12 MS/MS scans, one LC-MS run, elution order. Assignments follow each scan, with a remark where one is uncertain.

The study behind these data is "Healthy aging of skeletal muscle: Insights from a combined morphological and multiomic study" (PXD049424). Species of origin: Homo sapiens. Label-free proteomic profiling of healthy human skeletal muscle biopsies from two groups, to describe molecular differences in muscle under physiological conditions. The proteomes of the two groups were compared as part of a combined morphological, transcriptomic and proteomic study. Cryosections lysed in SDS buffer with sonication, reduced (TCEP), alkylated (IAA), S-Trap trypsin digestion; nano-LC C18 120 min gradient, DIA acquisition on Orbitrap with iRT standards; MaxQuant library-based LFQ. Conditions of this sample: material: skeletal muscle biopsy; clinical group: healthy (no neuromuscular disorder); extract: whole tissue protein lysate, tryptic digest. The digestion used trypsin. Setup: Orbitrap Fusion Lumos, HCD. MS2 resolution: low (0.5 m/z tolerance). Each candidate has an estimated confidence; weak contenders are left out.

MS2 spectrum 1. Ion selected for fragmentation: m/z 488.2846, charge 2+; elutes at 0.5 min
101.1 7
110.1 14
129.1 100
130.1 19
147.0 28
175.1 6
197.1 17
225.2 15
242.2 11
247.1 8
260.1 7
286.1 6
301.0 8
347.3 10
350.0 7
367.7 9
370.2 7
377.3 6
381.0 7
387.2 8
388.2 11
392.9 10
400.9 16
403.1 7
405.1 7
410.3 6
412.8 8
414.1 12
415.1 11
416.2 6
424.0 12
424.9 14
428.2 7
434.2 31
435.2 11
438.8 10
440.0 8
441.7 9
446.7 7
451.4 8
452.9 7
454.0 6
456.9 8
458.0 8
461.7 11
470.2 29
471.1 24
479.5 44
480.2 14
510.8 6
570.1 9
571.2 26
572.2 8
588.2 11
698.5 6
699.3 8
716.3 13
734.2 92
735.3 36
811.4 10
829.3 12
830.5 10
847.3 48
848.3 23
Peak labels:
- 147.0: y1 +K
- 260.1: y2 +I
- 434.2: y4 +SS
- 571.2: y5 +H
- 286.1: y5++
- 734.2: y6 +Y
- 367.7: y6++
- 847.3: y7 +I
- 405.1: b3 +KIY
- 716.3: b6 +HSS
- 829.3: b7 +I
- 129.1: y1-H2O
- 225.2: b2-NH3
- 387.2: b3-H2O
- 388.2: b3-NH3
- 699.3: b6-NH3
- 811.4: b7-H2O
- 101.1: a1
- 377.3: a3
- 479.5: prec-H2O++
- 110.1: imm(H)
- 435.2: y4 isotope
- 572.2: y5 isotope
- 735.3: y6 isotope
- 848.3: y7 isotope
Best candidate: KIYHSSIK, very strong

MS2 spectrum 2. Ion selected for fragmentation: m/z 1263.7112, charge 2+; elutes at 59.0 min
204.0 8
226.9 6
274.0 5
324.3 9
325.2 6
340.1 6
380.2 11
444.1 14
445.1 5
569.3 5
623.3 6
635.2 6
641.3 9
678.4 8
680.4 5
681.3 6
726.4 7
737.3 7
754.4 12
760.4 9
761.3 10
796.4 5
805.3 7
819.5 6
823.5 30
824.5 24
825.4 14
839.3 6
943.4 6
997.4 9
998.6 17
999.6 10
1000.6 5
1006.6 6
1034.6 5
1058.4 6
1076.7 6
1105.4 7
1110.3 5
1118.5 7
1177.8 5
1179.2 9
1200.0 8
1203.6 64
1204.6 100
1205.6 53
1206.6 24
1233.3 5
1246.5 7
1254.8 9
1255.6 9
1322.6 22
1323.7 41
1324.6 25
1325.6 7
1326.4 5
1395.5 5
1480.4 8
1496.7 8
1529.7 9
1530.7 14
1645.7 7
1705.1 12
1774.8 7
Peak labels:
- 444.1: y4
- 823.5: y8
- 1203.6: y11 +PPW
- 641.3: b6
- 754.4: b7 +I
- 997.4: b9 +KD
- 1322.6: b12 +PID
- 805.3: y8-H2O
- 623.3: b6-H2O
- 737.3: b7-NH3
- 445.1: y4 isotope
Best candidate: STEPILIKDPIDPPWPPGKPTVK picked at isotope +1, moderate

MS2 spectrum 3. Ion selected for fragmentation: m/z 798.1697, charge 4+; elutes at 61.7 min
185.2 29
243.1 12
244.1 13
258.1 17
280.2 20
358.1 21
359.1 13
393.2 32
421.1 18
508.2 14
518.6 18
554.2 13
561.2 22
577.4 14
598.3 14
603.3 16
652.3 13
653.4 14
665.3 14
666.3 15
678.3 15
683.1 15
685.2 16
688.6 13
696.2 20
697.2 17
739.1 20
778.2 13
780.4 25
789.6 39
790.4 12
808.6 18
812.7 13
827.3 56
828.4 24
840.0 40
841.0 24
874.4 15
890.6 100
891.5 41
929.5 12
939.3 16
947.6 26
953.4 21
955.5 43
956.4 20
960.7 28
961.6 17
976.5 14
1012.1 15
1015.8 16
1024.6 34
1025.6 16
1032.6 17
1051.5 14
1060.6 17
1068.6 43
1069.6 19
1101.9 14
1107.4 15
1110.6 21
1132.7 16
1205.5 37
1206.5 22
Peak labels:
- 827.3: y7
- 955.5: y8 +Q
- 1205.5: y10 +HI
- 603.3: y10++
- 789.6: y14++
- 840.0: y15++ +T
- 890.6: y16++ +T
- 696.2: b7
- 953.4: b9 +EQ
- 1051.5: y9-NH3
- 421.1: b4-H2O
- 508.2: b5-H2O
- 678.3: b7-H2O
- 1107.4: b11-H2O
- 1068.6: y9 or y19++
- 828.4: y7 isotope
- 956.4: y8 isotope
- 1206.5: y10 isotope
Best candidate: EPVISAVEQTAQR(+0.98)TTTTAVHIQPAQEQVR, moderate; alternatively EPVISAVEQTAQRTTTTAVHIQPAQEQVR picked at isotope +1, very weak

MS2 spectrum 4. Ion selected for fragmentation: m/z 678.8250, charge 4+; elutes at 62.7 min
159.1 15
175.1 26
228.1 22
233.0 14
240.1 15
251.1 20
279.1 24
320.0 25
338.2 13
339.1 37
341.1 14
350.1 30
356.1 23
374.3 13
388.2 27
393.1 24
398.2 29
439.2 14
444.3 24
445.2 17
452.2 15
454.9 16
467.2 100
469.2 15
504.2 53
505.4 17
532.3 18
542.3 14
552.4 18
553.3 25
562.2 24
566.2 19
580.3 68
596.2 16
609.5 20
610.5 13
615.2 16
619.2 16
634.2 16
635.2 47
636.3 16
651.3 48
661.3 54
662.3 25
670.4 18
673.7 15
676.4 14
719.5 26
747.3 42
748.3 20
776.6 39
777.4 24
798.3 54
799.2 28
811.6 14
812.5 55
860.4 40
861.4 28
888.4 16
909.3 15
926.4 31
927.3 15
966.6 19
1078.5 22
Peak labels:
- 175.1: y1 +R
- 504.2: y4 +LTD
- 635.2: y5 +M
- 798.3: y6 +Y
- 926.4: y7 +Q
- 388.2: b7++
- 888.4: b8 +I
- 719.5: b13++
- 776.6: b14++ +N(+0.98)
- 812.5: b15++ +A
- 356.1: b3-NH3
- 609.5: b11-H2O++
- 747.3: a7
- 860.4: a8
- 505.4: y4 isotope
- 636.3: y5 isotope
- 799.2: y6 isotope
- 927.3: y7 isotope
Best candidate: RSEAPPHIFSISDN(+0.98)AYQYMLTDR, weak; alternatively R(+0.98)SEAPPHIFSISDNAYQYMLTDR, very weak; alternatively RSEAPPHIFSISDNAYQYMLTDR picked at isotope +1, very weak

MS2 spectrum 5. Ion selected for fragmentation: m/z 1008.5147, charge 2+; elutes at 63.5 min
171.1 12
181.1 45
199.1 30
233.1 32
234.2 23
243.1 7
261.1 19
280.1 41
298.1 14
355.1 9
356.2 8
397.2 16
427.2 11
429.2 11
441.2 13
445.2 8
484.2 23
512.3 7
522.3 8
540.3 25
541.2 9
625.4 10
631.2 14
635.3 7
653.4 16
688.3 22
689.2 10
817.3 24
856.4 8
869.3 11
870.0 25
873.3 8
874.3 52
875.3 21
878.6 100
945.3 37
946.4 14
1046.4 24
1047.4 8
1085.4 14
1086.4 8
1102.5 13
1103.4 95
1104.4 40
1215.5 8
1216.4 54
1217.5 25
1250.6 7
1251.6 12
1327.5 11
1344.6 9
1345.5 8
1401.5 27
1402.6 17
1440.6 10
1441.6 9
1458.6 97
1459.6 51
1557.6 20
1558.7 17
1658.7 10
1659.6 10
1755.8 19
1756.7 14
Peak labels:
- 397.2: y3 +YSK
- 484.2: y4 +S
- 631.2: y5 +F
- 688.3: y6 +G
- 817.3: y7 +Q(+0.98)
- 874.3: y8 +G
- 945.3: y9 +A
- 1046.4: y10 +T
- 1103.4: y11 +G
- 1216.4: y12 +L
- 1344.6: y13 +Q
- 1401.5: y14 +G
- 1458.6: y15 +G
- 1557.6: y16 +V
- 1658.7: y17 +T
- 1755.8: y18 +P
- 878.6: y18++
- 261.1: b2 +FL
- 856.4: y8-H2O
- 1085.4: y11-H2O
- 1327.5: y13-NH3
- 1440.6: y15-H2O
- 243.1: b2-H2O
- 441.2: b4-H2O
- 540.3: b5-H2O
- 233.1: a2
- 541.2: b5-H2O isotope
- 689.2: y6 isotope
- 875.3: y8 isotope
- 946.4: y9 isotope
- 1047.4: y10 isotope
- 1104.4: y11 isotope
- 1217.5: y12 isotope
- 1345.5: y13 isotope
- 1402.6: y14 isotope
- 1459.6: y15 isotope
- 1558.7: y16 isotope
- 1659.6: y17 isotope
- 1756.7: y18 isotope
Best candidate: FLPTVGGQLGTAGQ(+0.98)GFSYSK, strong

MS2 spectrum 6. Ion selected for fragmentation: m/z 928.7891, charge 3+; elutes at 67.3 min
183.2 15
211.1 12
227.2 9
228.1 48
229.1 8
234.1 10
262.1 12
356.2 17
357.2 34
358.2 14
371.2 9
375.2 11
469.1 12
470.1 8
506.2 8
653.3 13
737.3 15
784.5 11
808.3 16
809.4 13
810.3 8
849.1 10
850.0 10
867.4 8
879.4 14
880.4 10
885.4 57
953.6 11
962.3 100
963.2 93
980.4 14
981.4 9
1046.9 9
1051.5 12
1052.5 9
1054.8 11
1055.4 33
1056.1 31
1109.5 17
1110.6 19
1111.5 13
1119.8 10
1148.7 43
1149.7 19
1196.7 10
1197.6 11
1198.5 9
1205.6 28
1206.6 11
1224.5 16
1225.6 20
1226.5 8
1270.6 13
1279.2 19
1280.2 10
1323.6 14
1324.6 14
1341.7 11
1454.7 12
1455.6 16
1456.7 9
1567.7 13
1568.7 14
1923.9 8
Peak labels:
- 357.2: y3 +PLK
- 653.3: y6 +PAQ
- 1109.5: y9 +NWR
- 1224.5: y10 +D
- 1323.6: y11 +V
- 1454.7: y12 +M
- 1567.7: y13 +L
- 784.5: y13++
- 849.1: y14++ +E
- 962.3: y16++ +PE
- 1055.4: y18++ +GE
- 1119.8: y19++ +E
- 228.1: b2 +LN
- 375.2: b3 +F
- 1110.6: y19-H2O++
- 211.1: b2-NH3
- 1324.6: y11 isotope
- 1568.7: y13 isotope
Best candidate: LNFNGEGEPEELMVDNWRPAQPLK picked at isotope +1, weak; alternatively LNFNGEGEPEELMVDN(+0.98)WRPAQPLK, very weak; alternatively LNFN(+0.98)GEGEPEELMVDNWRPAQPLK, very weak

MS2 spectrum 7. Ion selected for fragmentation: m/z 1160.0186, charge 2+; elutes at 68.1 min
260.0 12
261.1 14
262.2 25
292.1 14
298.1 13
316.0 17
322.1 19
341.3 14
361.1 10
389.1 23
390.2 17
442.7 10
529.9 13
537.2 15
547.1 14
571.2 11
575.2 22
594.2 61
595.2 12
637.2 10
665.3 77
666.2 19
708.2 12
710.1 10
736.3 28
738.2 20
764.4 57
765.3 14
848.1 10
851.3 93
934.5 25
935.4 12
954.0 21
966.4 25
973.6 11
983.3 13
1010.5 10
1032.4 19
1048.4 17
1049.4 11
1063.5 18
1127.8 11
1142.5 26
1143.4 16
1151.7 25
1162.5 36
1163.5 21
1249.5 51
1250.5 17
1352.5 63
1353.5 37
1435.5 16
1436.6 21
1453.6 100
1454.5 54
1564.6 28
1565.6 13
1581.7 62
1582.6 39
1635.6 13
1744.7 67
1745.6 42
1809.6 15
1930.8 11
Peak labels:
- 262.2: y2 +SR
- 537.2: y4 +FQ
- 594.2: y5 +G
- 665.3: y6 +A
- 764.4: y7 +V
- 934.5: y9 +GL
- 1048.4: y10 +N
- 1162.5: y11 +N
- 1249.5: y12 +S
- 1352.5: y13 +C
- 1453.6: y14 +T
- 1581.7: y15 +Q
- 1744.7: y16 +Y
- 1930.8: y17 +W
- 966.4: y17++
- 260.0: b3 +AGM
- 389.1: b4 +E
- 575.2: b5 +W
- 738.2: b6 +Y
- 1436.6: y14-NH3
- 1564.6: y15-NH3
- 361.1: a4
- 547.1: a5
- 595.2: y5 isotope
- 666.2: y6 isotope
- 765.3: y7 isotope
- 935.4: y9 isotope
- 1049.4: y10 isotope
- 1163.5: y11 isotope
- 1250.5: y12 isotope
- 1353.5: y13 isotope
- 1454.5: y14 isotope
- 1565.6: y15-NH3 isotope
- 1582.6: y15 isotope
- 1745.6: y16 isotope
Best candidate: AGMEWYQTCSNNGLVAGFQSR, very strong

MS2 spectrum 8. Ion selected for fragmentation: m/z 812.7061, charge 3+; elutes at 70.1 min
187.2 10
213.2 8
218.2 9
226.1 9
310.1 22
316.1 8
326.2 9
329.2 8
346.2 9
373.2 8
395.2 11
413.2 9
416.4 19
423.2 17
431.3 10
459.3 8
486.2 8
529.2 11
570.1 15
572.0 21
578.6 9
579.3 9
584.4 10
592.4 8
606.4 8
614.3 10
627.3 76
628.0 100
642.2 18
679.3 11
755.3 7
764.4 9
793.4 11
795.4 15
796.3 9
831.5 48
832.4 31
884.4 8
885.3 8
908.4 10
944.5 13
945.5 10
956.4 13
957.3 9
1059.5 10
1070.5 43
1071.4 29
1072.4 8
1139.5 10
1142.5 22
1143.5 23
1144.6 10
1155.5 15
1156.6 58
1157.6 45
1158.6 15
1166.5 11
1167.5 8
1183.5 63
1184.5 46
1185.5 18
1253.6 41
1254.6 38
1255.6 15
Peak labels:
- 431.3: y4
- 423.2: y7++ +DWI
- 1142.5: y10 +PAE
- 572.0: y10++
- 628.0: y11++ +L
- 831.5: b8
- 413.2: y4-H2O
- 956.4: y8-H2O
- 884.4: b9-H2O
- 885.3: b9-NH3
- 832.4: b8 isotope
- 957.3: y8-H2O isotope
Best candidate: QSDENGEAAYDLPAEDWIVANK picked at isotope +1, very weak

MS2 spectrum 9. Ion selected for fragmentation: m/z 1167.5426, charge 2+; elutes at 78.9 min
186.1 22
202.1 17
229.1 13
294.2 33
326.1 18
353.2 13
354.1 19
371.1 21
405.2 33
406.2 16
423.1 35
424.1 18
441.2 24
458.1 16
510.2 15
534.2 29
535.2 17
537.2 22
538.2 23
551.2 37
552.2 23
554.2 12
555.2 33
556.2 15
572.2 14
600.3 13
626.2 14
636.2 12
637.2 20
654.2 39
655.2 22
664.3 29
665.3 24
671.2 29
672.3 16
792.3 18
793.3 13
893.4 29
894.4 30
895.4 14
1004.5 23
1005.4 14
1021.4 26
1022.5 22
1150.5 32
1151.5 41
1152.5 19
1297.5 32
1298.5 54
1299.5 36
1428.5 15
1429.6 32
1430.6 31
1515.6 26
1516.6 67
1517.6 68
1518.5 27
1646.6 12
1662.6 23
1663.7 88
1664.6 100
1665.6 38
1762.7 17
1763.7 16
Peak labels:
- 294.2: y2 +FK
- 423.1: y3 +E
- 551.2: y4 +Q
- 664.3: y5 +I
- 793.3: y6 +Q(+0.98)
- 894.4: y7 +T
- 1022.5: y8 +Q
- 1151.5: y9 +E
- 1298.5: y10 +F
- 1429.6: y11 +M
- 1516.6: y12 +S
- 1663.7: y13 +F
- 1762.7: y14 +V
- 186.1: b3 +AGG
- 371.1: b5 +AN
- 458.1: b6 +S
- 572.2: b7 +N
- 671.2: b8 +V
- 405.2: y3-H2O
- 534.2: y4-NH3
- 1004.5: y8-H2O
- 1646.6: y13-NH3
- 353.2: b5-H2O
- 354.1: b5-NH3
- 441.2: b6-NH3
- 554.2: b7-H2O
- 555.2: b7-NH3
- 654.2: b8-NH3
- 229.1: a4
- 556.2: b7-NH3 isotope
- 655.2: b8-NH3 isotope
- 672.3: b8 isotope
- 895.4: y7 isotope
- 1152.5: y9 isotope
- 1299.5: y10 isotope
- 1430.6: y11 isotope
- 1517.6: y12 isotope
- 1664.6: y13 isotope
- 1763.7: y14 isotope
Best candidate: AGGANSNVFSMFEQTQ(+0.98)IQEFK, weak; alternatively AGGANSNVFSMFEQTQIQ(+0.98)EFK, weak; alternatively AGGANSNVFSMFEQ(+0.98)TQIQEFK, very weak
These differ only in where the modification sits.

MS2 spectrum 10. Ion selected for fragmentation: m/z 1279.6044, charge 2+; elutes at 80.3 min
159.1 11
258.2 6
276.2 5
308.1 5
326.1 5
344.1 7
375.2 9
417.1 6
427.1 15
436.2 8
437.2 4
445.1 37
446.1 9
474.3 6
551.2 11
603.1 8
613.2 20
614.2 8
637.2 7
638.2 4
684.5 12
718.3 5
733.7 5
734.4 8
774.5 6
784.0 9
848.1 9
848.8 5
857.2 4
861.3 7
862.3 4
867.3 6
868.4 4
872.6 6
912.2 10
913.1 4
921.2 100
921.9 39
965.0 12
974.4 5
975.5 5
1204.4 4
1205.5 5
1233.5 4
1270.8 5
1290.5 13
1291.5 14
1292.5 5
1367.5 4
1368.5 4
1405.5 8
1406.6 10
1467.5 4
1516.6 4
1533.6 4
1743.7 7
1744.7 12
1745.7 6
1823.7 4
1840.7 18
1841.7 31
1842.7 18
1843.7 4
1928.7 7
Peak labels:
- 276.2: y2 +EK
- 375.2: y3 +V
- 474.3: y4 +V
- 637.2: y5 +Y
- 774.5: y6 +H
- 861.3: y7 +S
- 974.4: y8 +I
- 1233.5: y11 +GSD
- 1290.5: y12 +G
- 1405.5: y13 +D
- 1533.6: y14 +Q
- 1743.7: y16 +PL
- 872.6: y16++
- 1840.7: y17 +P
- 921.2: y17++
- 344.1: b3 +C(+39.99)SL
- 445.1: b4 +T
- 718.3: b6 +WS
- 912.2: b8 +PP
- 258.2: y2-H2O
- 1516.6: y14-NH3
- 1823.7: y17-NH3
- 326.1: b3-H2O
- 427.1: b4-H2O
- 613.2: b5-H2O
- 417.1: a4
- 603.1: a5
- 159.1: imm(W)
- 446.1: b4 isotope
- 614.2: b5-H2O isotope
- 862.3: y7 isotope
- 913.1: b8 isotope
Best candidate: C(+39.99)SLTWSPPLQDGGSDISHYVVEK, moderate

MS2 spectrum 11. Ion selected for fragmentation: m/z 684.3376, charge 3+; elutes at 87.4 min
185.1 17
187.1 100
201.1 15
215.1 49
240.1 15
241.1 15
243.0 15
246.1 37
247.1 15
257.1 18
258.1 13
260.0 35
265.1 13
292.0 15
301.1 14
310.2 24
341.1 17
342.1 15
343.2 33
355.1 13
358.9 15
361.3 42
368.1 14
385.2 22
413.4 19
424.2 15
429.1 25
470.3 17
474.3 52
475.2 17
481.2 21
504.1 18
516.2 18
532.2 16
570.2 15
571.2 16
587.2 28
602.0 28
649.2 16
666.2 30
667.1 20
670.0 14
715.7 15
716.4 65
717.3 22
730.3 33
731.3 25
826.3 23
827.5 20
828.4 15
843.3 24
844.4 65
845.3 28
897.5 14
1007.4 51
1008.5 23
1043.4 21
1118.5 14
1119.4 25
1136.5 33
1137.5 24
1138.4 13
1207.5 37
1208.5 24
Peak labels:
- 246.1: y2 +VK
- 361.3: y3 +D
- 474.3: y4 +L
- 587.2: y5 +L
- 716.4: y6 +E
- 358.9: y6++
- 1007.4: y8 +YQ
- 1136.5: y9 +E
- 215.1: b2 +DV
- 343.2: y3-H2O
- 1118.5: y9-H2O
- 826.3: b7-H2O
- 187.1: a2
- 844.4: b7 or y7
- 1207.5: b10 or y10
- 717.3: y6 isotope
- 1008.5: y8 isotope
- 1137.5: y9 isotope
Best candidate: DVMQ(+0.98)QQLAEYQELLDVK, weak; alternatively DVMQQQ(+0.98)LAEYQELLDVK, very weak; alternatively DVMQQQLAEYQELLDVK picked at isotope +1, very weak; alternatively DVMQQ(+0.98)QLAEYQELLDVK, very weak

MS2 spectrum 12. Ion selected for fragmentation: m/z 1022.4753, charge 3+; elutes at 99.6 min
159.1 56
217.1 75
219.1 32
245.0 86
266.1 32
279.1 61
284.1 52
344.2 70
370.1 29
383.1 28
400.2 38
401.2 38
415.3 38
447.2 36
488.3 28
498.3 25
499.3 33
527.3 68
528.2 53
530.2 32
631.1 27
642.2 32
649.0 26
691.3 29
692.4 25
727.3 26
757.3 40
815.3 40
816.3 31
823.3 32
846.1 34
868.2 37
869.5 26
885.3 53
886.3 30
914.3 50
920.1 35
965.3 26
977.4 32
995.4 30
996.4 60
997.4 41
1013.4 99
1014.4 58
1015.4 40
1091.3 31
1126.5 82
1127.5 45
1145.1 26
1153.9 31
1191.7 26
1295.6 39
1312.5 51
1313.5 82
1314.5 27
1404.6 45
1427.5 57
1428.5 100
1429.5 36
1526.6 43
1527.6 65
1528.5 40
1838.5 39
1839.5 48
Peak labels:
- 284.1: y2 +HK
- 383.1: y3 +V
- 527.3: y5 +GS
- 642.2: y6 +D
- 757.3: y7 +D
- 886.3: y8 +Q(+0.98)
- 1014.4: y9 +Q
- 1127.5: y10 +I
- 1313.5: y11 +W
- 1428.5: y12 +D
- 1527.6: y13 +V
- 1013.4: y18++
- 279.1: b2 +YD
- 447.2: b4 +AP
- 266.1: y2-H2O
- 370.1: y7-H2O++
- 159.1: imm(W)
- 1015.4: y9 isotope
- 1314.5: y11 isotope
- 1429.5: y12 isotope
- 1528.5: y13 isotope
Best candidate: YDAPFVFAEVNADVVDWIQQ(+0.98)DDGSVHK, weak; alternatively YDAPFVFAEVNADVVDWIQ(+0.98)QDDGSVHK, very weak; alternatively YDAPFVFAEVN(+0.98)ADVVDWIQQDDGSVHK, very weak; alternatively YDAPFVFAEVNADVVDWIQQDDGSVHK picked at isotope +1, very weak